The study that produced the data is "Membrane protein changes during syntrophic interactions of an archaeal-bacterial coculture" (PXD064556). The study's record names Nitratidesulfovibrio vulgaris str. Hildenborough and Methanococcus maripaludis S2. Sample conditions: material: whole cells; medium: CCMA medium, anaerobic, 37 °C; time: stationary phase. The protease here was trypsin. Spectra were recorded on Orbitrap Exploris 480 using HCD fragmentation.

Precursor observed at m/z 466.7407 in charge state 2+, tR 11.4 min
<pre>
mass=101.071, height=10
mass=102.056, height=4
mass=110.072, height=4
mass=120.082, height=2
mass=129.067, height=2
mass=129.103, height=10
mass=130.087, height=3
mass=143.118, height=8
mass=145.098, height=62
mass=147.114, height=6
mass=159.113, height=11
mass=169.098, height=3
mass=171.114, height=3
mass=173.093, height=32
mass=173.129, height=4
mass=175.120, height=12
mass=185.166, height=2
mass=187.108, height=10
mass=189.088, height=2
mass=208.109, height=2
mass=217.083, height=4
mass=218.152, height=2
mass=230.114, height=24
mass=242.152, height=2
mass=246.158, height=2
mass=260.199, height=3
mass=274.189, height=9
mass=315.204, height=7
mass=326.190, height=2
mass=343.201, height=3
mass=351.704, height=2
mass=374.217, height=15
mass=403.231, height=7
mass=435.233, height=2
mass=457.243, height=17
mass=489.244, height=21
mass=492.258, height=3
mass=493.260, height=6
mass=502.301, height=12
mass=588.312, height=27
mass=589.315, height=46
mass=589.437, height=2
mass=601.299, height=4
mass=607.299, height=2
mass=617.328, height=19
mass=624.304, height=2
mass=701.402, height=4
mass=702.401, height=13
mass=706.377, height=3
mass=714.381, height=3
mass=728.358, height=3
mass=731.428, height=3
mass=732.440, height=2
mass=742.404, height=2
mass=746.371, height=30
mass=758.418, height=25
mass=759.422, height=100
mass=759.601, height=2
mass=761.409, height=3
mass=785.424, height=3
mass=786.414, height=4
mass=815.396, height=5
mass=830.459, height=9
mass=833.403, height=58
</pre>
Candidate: VSEDVEVR (0.99)
Mods: none; Chemical formula: C38H65N11O16; Precursor error: +6.2 ppm; Explained intensity: 26%; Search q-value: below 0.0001; Taxon: Nitratidesulfovibrio vulgaris; Neutral mass: 931.467 Da; Order taken from the database: none
Assigned peaks: 833.40 (y(7)); 746.37 (y(6)); 617.33 (y(5)); 175.12 (y(1)); 502.30 (y(4)); 159.11 (a(2)); 187.11 (b(2)); 274.19 (y(2)); 403.23 (y(3)); 815.40 (y(7)-H2O); 102.06 (imm E); 169.10 (b(2)-H2O); 728.36 (y(6)-H2O)
Probably co-isolated: TAGLVDQAR, 2+, precursor 465.76. Ions: 173.09 (b(2)); 230.11 (b(3)); 246.16 (y(2)); 343.20 (b(4)); 374.22 (y(3)); 489.24 (y(4)); 588.31 (y(5)); 701.40 (y(6)); 758.42 (y(7))